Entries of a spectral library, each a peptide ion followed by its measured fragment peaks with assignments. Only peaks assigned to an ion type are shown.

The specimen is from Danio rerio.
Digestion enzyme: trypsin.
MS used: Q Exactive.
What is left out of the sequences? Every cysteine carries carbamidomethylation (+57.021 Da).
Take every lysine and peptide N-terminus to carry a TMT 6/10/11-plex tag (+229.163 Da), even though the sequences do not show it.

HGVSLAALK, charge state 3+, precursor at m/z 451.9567
110.072 -> 7 "immonium H"
115.087 -> 5 "int AA-CO"
143.082 -> 2 "int AA"
157.134 -> 8 "int LA-CO"
173.129 -> 11 "int SL-CO"
184.118 -> 9 "b1++"
185.129 -> 3 "int LA"
201.124 -> 4 "int SL"
212.629 -> 5 "b2++"
230.170 -> 70 "intact tag"
262.163 -> 5 "b3++"
272.160 -> 2 "int SLA"
296.674 -> 33 "b4-H2O++"
305.679 -> 22 "b4++"
339.235 -> 6 "a1"
353.216 -> 4 "b5-H2O++"
367.229 -> 23 "b1"
376.276 -> 100 "y1"
396.256 -> 2 "a2"
424.251 -> 48 "b2"
489.360 -> 52 "y2"
495.324 -> 14 "a3"
523.319 -> 36 "b3"
560.397 -> 44 "y3"
582.357 -> 9 "a4"
592.341 -> 48 "b4-H2O"
610.351 -> 54 "b4"
631.434 -> 22 "y4"
677.431 -> 2 "precursor++"
695.441 -> 8 "a5"
705.424 -> 6 "b5-H2O"
723.435 -> 9 "b5"
794.473 -> 6 "b6"
Estimated probability: 0.99